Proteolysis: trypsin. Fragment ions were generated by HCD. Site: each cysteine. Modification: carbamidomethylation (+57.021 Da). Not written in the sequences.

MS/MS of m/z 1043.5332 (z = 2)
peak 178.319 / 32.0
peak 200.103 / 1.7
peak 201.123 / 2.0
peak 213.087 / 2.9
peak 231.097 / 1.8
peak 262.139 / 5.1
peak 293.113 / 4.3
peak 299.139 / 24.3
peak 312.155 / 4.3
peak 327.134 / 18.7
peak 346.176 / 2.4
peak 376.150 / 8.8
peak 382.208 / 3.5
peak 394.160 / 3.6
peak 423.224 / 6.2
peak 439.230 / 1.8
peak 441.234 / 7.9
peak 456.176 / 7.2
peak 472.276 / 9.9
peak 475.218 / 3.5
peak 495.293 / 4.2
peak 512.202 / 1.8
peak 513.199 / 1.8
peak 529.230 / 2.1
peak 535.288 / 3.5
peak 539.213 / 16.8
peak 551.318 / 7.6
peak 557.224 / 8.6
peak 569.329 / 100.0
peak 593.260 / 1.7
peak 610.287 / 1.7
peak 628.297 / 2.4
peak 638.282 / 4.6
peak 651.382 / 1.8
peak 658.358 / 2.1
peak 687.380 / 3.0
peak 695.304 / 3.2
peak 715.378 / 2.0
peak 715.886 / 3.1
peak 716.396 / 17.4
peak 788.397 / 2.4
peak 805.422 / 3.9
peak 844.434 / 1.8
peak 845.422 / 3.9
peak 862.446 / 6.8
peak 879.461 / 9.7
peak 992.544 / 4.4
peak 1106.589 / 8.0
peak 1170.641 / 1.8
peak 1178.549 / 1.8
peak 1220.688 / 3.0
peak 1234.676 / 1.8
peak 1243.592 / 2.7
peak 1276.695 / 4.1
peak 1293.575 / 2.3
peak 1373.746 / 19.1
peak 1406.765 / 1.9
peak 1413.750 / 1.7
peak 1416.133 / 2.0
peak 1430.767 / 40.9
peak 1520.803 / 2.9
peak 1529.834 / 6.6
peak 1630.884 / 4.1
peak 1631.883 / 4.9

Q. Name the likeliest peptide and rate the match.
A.
1. YYETVGPGLNIYFPPIDK, probability 99%

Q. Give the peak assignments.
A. {"262.139": "y2", "472.276": "y4", "569.329": "y5", "716.396": "y6", "879.461": "y7", "992.544": "y8", "1106.589": "y9", "1276.695": "y11", "1373.746": "y12", "687.380": "y12++", "1430.767": "y13", "715.886": "y13++", "1529.834": "y14", "1630.884": "y15", "327.134": "b2", "456.176": "b3", "557.224": "b4", "551.318": "y5-H2O", "1413.750": "y13-NH3", "539.213": "b4-H2O", "638.282": "b5-H2O", "695.304": "b6-H2O", "299.139": "a2", "529.230": "a4", "201.123": "internal TV", "213.087": "internal ET-H2O", "231.097": "internal ET", "293.113": "internal YE", "376.150": "internal YET-H2O", "382.208": "internal PGLN", "394.160": "internal YET", "423.224": "internal PPID", "495.293": "internal PGLNI", "658.358": "internal PGLNIY", "1631.883": "y15 iso1"}

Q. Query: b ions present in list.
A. b2, b3 and b4.

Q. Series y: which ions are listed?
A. y2, y4, y5, y6, y7, y8, y9, y11, y12, y13, y14 and y15.